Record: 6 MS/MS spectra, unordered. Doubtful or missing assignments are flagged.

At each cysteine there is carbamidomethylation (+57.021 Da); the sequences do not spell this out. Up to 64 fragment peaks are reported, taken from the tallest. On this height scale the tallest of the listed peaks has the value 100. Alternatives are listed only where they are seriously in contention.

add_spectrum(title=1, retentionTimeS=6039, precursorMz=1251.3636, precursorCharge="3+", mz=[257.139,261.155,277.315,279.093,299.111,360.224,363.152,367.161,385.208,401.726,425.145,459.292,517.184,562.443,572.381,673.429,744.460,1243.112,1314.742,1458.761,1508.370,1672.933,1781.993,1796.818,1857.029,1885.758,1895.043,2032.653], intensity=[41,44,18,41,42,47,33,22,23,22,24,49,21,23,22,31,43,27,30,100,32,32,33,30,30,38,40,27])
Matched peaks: {"y2 +NK": 261.155, "y3 +V": 360.224, "y4 +V": 459.292, "y5 +L": 572.381, "y6 +T": 673.429, "y7 +A": 744.460, "y12": 1314.742, "b4": 385.208, "b14": 1458.761, "b17 +PIL": 1781.993, "b18 +I": 1895.043}
Peptide call: DLVGVLEDAIRGGYPILIIAEDIEQEALATLVVNK as its M+2 isotope
Confidence in the match: 90%
Calculated mass: 3749.0503 Da | Share of listed intensity explained: 48% | Precursor neutral mass: 3751.069 Da (M+2 peak)

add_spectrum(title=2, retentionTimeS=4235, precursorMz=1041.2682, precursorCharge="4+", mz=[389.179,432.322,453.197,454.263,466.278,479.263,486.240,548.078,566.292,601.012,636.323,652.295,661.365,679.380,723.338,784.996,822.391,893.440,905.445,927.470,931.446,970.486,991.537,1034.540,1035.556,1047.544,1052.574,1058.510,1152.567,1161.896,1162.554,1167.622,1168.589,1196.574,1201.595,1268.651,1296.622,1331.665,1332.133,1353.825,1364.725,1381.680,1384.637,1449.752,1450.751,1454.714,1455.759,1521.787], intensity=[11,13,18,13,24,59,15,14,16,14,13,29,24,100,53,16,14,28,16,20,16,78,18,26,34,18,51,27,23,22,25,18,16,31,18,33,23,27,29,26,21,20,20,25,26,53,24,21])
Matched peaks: {"y3 +RYK": 466.278, "y9": 1052.574, "y10 +D": 1167.622, "y11 +T": 1268.651, "y12 +W": 1454.714, "y18(2+)": 1058.510, "y20(2+) +ST": 1152.567, "y33(3+)": 1161.896, "b7": 679.380, "y9-17": 1035.556, "y16-18(2+)": 970.486, "b7-18": 661.365, "internal PPEE": 453.197, "internal PQPGV": 479.263}
Peptide call: VTPQPGVPPEEAGAAVAAESSTGTW[Oxidation]TTVWTDGLTSLDRYK
Confidence in the match: 35%
Precursor neutral mass: 4161.044 Da

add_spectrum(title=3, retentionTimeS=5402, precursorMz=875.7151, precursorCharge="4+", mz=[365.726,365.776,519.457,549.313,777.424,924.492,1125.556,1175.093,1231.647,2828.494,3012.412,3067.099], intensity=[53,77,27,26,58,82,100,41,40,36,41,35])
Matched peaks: {"y4": 549.313, "y6 +ID": 777.424, "y7 +F": 924.492, "b21(2+)": 1125.556, "b22(2+) +V": 1175.093}
Peptide call: ARVGLTGLTVAEYFRDAEGQDVLLFIDNIFR as its M+1 isotope
Confidence in the match: 60%
Precursor neutral mass: 3498.831 Da (M+1 peak)

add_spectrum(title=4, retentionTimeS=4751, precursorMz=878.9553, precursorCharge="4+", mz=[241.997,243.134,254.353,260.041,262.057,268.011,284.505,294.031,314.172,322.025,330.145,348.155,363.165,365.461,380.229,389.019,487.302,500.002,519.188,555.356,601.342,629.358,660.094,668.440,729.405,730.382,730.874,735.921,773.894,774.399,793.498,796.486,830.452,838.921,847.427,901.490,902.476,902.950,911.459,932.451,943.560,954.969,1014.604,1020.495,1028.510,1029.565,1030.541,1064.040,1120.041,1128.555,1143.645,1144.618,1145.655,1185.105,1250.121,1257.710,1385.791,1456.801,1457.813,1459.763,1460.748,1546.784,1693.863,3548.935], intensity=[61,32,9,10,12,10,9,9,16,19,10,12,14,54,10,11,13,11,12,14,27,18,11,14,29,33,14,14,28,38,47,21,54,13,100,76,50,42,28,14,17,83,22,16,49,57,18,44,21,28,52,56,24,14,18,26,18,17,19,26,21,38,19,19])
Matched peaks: {"y4": 487.302, "y5 +N": 601.342, "y6 +Q": 729.405, "y7 +T": 830.452, "y8 +A": 901.490, "y9 +K": 1029.565, "y10 +D": 1144.618, "y11 +L": 1257.710, "y11(2+)": 629.358, "y13 +SD": 1459.763, "y13(2+)": 730.382, "y14 +S": 1546.784, "y14(2+)": 773.894, "y15 +F": 1693.863, "y15(2+)": 847.427, "y16(2+) +Q": 911.459, "y17(2+) +S": 954.969, "y18(2+) +F": 1028.510, "y19(2+) +A": 1064.040, "y20(2+) +E": 1128.555, "y21(2+) +L": 1185.105, "b6": 668.440, "b7 +Q": 796.486, "b8 +F": 943.560, "b9 +A": 1014.604, "b10 +E": 1143.645, "b12 +LE": 1385.791, "b13 +A": 1456.801, "y15-17(2+)": 838.921, "y16-18(2+)": 902.476, "y16-17(2+)": 902.950, "y20-17(2+)": 1120.041, "internal LE": 243.134, "internal ELA": 314.172, "internal FAE-18": 330.145, "internal FAE": 348.155, "internal FSQ": 363.165, "y14(2+)+i": 774.399, "b13+i": 1457.813}
Peptide call: LKLELAQFAELEAFSQFSSDLDKATQNQLAR as its M+1 isotope
Confidence in the match: 90%
Calculated mass: 3510.7995 Da | Share of listed intensity explained: 73% | Precursor neutral mass: 3511.792 Da (M+1 peak)

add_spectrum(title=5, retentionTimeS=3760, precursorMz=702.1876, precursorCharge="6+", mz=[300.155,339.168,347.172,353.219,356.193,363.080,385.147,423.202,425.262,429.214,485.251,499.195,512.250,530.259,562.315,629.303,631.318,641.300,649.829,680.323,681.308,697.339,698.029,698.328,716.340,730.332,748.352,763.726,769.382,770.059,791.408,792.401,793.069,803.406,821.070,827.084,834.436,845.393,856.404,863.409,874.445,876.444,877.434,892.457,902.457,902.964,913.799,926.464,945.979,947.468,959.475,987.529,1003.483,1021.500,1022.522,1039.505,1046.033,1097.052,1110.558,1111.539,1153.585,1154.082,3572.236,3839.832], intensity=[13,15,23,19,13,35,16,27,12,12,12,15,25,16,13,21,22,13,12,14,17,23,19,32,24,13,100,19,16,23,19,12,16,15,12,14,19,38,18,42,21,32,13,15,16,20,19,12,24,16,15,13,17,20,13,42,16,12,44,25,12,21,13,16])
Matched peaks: {"y3 +IHR": 425.262, "y4 +H": 562.315, "y14(2+)": 902.457, "y15(2+) +S": 945.979, "y17(2+) +SL": 1046.033, "y19(2+) +NT": 1153.585, "y19(3+)": 769.382, "y20(3+) +A": 793.069, "y24(3+)": 913.799, "y25(3+) +T": 947.468, "y27(3+) +YL": 1039.505, "b3 +ELG": 300.155, "y14(2+)+i": 902.964, "y19(2+)+i": 1154.082}
Peptide call: ELGVPIVMHDYLTGGFTANTSLSHYCRDNGLLLHIHR as its M+1 isotope
Confidence in the match: 65%
Competing matches: ELGVPIVMHDYLTGGFTANTSLSHYCRDN[Deamidated]GLLLHIHR [15%]; ELGVPIVMHDYLTGGFTAN[Deamidated]TSLSHYCRDNGLLLHIHR [10%]
The 1 Da shift has two readings: isotope or deamidation.
Precursor neutral mass: 4207.082 Da (M+1 peak)

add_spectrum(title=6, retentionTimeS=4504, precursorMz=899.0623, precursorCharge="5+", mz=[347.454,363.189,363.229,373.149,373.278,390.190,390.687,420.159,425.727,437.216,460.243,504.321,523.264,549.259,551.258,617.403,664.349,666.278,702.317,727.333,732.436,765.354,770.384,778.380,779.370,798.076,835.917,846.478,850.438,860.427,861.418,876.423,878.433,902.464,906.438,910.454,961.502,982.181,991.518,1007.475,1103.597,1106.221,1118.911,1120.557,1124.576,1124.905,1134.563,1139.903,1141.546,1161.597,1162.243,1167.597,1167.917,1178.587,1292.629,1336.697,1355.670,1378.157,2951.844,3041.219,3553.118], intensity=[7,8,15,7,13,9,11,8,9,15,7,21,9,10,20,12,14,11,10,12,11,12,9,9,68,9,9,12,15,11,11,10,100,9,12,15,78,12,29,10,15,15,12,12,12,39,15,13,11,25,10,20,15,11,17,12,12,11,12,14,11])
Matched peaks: -
Peptide call: not identified
Precursor neutral mass: 4490.275 Da

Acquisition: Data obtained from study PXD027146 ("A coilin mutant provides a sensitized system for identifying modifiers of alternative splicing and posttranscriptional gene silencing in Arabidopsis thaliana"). Source organism: Arabidopsis thaliana. Digested with trypsin. Precursors were fragmented using HCD; instrument: Q Exactive.